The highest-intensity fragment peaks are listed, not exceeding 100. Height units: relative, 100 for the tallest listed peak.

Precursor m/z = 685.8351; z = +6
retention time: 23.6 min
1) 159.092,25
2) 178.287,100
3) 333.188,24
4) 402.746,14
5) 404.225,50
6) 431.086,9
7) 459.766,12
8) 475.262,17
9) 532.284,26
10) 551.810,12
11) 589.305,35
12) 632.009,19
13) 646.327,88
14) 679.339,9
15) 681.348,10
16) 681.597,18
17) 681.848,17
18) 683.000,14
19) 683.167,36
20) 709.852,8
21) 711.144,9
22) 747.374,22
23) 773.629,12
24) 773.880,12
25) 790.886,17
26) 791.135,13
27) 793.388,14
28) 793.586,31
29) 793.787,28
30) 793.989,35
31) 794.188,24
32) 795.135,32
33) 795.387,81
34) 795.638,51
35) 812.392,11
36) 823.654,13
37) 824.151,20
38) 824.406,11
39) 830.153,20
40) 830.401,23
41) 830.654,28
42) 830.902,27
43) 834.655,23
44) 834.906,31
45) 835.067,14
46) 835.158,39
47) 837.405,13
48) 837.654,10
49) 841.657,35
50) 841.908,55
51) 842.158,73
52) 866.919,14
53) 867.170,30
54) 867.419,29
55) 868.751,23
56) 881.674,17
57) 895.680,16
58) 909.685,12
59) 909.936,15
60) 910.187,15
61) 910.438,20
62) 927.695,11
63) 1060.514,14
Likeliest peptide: RVLGQLHGGPSSC(cam)SATGTNRSDQYGRVFTSWTGGGAAASR
Estimated probability: 0.90
Modifications: carbamidomethylation on C13 | Theoretical neutral mass: 4108.9634 Da | Precursor error: +0.9 ppm | Share of listed intensity explained: 25% | Protein's organism: Achromobacter lyticus | Observed mass: 4108.967 Da | Residues the ladder does not order: R1-H7, P10-S11, S12-W31, A38-R40
Peak labels:
y8+: 646.327
y4+: 404.225
precursor-NH3^6 iso1: 683.167
y7+: 589.305
y6+: 532.284
imm(W): 159.092
y3+: 333.188
y9+: 747.374
y5+: 475.262
precursor-NH3^6: 683.000
b7++: 402.746
b11++: 551.810
b9++: 459.766
b17-H2O++: 824.406
b14-H2O++: 709.852

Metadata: The material is from Escherichia coli. Sample details: run type: fraction series; strain: K12; material: affinity pull-down eluate from cell lysate; genotype: SPA-tagged yacL; treatment: anti-FLAG pull-down, bait YacL; extract: sulfo-SDA crosslinked tryptic peptides, peptide size exclusion fraction; fraction: SEC fraction 07. The proteins were cleaved with trypsin. Analysis was carried out on Orbitrap Fusion Lumos.